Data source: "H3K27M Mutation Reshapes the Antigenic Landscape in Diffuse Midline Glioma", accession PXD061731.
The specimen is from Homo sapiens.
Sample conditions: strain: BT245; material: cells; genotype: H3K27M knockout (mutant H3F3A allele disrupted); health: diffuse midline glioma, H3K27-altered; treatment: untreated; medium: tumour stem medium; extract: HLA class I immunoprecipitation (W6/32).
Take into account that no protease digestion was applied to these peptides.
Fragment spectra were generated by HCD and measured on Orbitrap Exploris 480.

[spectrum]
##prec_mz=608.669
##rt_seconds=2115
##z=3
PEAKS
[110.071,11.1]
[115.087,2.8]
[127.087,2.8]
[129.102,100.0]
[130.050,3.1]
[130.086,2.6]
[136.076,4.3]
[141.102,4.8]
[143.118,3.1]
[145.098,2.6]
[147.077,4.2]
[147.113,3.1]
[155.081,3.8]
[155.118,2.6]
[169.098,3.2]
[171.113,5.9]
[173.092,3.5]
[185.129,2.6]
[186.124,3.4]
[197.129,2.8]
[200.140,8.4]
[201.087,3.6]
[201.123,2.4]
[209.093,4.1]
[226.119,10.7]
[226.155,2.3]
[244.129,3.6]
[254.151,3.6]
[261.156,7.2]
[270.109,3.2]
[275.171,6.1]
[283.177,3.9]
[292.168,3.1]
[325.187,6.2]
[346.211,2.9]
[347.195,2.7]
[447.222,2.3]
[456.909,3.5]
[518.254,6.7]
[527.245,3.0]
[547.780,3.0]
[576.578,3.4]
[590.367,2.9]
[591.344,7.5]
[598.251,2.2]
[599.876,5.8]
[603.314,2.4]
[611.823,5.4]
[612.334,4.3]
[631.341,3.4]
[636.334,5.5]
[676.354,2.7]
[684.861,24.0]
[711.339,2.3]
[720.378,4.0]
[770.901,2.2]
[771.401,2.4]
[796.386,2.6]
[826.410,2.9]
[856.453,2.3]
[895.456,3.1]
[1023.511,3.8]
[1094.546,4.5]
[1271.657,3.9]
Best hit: LGLTAPPGSKEAEVQAKQ
Assignment confidence: 0.90
Mods: none
Monoisotopic mass: 1822.9789 Da
Explained intensity: 19%
Backbone bonds with an ion: 8 of 17
Protein: Adapter SH3BGRL (SH3BGRL, O75368)
Measured neutral mass: 1822.985 Da
Order not shown by the fragments: L1-G2, P7-Q15
What each peak is: y13 2+ 684.861 | y2 275.171 | b2 171.113 | y12 2+ 636.334 | y1 147.077 | y14 2+ 720.378 | y12 1271.657 | y1-NH3 130.050 | a2 143.118 | y3 346.211 | y13-NH3 2+ 676.354 | y15 2+ 13C 771.401 | y15 2+ 770.901